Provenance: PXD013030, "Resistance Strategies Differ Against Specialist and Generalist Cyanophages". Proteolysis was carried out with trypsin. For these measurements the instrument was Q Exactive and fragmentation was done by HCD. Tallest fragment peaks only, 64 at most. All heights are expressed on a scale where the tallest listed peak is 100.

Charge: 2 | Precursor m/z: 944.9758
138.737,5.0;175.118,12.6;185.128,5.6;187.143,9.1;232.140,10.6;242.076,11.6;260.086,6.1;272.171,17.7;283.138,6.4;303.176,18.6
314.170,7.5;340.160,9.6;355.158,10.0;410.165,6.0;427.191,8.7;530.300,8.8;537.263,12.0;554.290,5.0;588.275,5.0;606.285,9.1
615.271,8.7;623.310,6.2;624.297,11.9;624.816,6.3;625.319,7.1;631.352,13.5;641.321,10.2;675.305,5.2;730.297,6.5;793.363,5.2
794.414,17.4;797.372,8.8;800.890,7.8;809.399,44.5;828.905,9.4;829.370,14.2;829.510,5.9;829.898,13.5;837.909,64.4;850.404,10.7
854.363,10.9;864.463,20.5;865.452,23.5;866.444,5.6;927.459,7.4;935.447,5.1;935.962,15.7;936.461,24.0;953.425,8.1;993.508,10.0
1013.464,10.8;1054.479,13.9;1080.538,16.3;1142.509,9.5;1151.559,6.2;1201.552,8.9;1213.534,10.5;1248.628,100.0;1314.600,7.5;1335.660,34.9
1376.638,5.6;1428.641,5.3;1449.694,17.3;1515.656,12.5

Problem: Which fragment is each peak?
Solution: 175.118 y1; 232.140 y2; 303.176 y3; 530.300 y5; 631.352 y6; 794.414 y7; 865.452 y8; 993.508 y9; 1080.538 y10; 1248.628 y12; 624.816 y12++; 1335.660 y13; 1449.694 y14; 809.399 y16++; 837.909 y17++; 554.290 b6; 641.321 b7; 800.890 y16-NH3++; 828.905 y17-H2O++; 537.263 b6-NH3; 623.310 b7-H2O; 624.297 b7-NH3; 187.143 a2; 935.962 p-H2O++; 936.461 p-NH3++; 185.128 internal IA; 283.138 internal PAN; 340.160 internal GPAN; 625.319 y12++ isotope

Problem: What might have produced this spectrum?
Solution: TLGPANSPASQAYTNIAGR
Probability: 99%

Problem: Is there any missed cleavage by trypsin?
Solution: There are none.

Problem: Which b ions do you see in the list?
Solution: b6 and b7.